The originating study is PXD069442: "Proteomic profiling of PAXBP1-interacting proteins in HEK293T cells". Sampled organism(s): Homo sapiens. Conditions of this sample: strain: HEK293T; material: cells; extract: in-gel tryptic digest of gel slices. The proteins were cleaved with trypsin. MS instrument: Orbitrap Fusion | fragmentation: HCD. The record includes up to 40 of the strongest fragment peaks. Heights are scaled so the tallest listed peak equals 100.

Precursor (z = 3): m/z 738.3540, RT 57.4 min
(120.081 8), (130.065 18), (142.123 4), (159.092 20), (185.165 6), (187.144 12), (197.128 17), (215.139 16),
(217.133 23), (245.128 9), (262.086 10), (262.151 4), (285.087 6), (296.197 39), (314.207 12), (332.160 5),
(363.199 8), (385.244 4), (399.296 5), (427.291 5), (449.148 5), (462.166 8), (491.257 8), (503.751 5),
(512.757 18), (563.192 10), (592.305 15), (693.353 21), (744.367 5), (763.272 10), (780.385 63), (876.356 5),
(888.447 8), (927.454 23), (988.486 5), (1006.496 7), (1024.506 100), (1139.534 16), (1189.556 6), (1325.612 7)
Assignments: 262.151 y2; 363.199 y3; 491.257 y4; 592.305 y5; 693.353 y6; 780.385 y7; 927.454 y8; 1024.506 y9; 512.757 y9++; 1139.534 y10; 1325.612 y11; 215.139 b2; 314.207 b3; 427.291 b4; 888.447 b8; 1189.556 b10; 1006.496 y9-H2O; 503.751 y9-H2O++; 197.128 b2-H2O; 296.197 b3-H2O; 187.144 a2; 399.296 a4; 217.133 int(PF-CO); 245.128 int(PF); 262.086 int(NM[Oxidation]); 332.160 int(PFS); 385.244 int(TVIA); 449.148 int(M[Oxidation]WD); 462.166 int(AENM[Oxidation]); 563.192 int(NM[Oxidation]WD); 120.081 imm F; 159.092 imm W
Possible sequences:
1) LTVIAENM[Oxidation]WDPFSTTQTSR, probability 99%
PTMs: oxidation on M8
Calculated monoisotopic mass: 2212.0470 Da
Error: -3.1 ppm
Matched intensity: 90%
Source protein: PAX3- and PAX7-binding protein 1 (PAXBP1, Q9Y5B6)
Observed mass: 2212.040 Da
Order not fixed by the main ion series: L1-T2, A5-M8, S18-R19